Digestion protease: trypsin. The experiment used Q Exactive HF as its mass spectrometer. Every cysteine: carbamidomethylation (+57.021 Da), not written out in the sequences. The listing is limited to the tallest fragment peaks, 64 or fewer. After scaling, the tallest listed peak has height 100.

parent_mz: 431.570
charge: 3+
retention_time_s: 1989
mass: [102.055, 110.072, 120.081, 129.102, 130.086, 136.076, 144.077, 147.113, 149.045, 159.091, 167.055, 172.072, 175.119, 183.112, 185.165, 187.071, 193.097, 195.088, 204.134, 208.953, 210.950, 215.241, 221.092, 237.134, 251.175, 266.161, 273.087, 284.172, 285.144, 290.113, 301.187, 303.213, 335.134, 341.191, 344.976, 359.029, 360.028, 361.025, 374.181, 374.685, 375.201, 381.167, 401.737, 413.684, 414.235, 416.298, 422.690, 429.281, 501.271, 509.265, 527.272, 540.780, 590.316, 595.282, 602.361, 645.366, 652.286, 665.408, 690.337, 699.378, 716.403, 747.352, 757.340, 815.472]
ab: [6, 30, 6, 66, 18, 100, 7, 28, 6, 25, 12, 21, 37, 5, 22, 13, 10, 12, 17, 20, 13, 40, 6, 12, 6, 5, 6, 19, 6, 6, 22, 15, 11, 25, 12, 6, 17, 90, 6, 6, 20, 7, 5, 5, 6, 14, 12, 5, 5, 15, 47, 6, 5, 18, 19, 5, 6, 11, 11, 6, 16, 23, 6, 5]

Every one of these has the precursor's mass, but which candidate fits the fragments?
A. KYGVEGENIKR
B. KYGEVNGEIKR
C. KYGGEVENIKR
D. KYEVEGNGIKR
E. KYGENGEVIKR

Answer: B
How many b and y ions match? 5 for A, 8 for B, 4 for C, 4 for D and 5 for E.

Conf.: 99%
Fragment ions:
imm(Y) 136.076
y1+ 175.119
y5+ 602.361
y6+ 716.403
y2+ 303.213
y3+ 416.298
imm(E) 102.055
y6-NH3+ 699.378
b7++ 374.685
y9++ 501.271
y7+ 815.472